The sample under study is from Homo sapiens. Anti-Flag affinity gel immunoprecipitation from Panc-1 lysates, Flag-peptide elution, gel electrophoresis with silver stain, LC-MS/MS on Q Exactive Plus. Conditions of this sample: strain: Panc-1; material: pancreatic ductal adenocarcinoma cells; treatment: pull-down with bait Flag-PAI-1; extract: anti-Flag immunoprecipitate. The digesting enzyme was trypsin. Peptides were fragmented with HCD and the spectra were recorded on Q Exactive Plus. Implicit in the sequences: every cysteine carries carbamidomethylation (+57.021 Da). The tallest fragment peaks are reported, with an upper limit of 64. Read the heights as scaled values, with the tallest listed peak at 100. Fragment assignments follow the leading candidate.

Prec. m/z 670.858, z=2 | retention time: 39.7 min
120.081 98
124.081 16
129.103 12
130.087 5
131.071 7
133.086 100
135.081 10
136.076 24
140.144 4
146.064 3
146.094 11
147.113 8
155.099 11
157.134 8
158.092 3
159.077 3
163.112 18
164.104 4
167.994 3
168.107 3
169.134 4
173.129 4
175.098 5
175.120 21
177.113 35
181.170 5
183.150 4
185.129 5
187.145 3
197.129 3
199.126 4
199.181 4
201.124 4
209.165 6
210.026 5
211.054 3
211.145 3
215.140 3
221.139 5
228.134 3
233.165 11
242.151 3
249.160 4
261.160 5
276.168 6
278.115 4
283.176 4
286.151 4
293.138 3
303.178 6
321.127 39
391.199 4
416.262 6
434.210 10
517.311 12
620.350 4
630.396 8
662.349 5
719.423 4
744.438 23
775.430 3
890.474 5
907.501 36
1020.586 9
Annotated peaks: 175.120 (y1); 303.178 (y2); 416.262 (y3); 517.311 (y4); 630.396 (y5); 744.438 (y6); 907.501 (y7); 1020.586 (y8); 321.127 (b2); 434.210 (b3); 158.092 (y1-17); 286.151 (y2-17); 890.474 (y7-17); 146.064 (a1); 662.349 (precursor-17^2); 187.145 (internal LT-28); 197.129 (internal LT-18); 215.140 (internal LT); 228.134 (internal NL); 233.165 (internal FL-28); 242.151 (internal LQ); 261.160 (internal FL); 278.115 (internal YN); 391.199 (internal LYN); 120.081 (imm(F)); 136.076 (imm(Y))
Likeliest peptide: [+42.0106]-MFLYNLTLQR
Estimated confidence: near certain, 99%
Modifications: acetylation on the N-terminus | Elemental formula: C62H97N15O16S | Monoisotopic mass: 1339.6958 Da | Cleavages seen: 8 of 9 | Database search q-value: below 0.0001 | Protein: Splicing factor 3B subunit 3 (SF3B3, Q15393) | Position in protein: 1-10 | Taxon: Homo sapiens | Precursor neutral mass: 1339.701 Da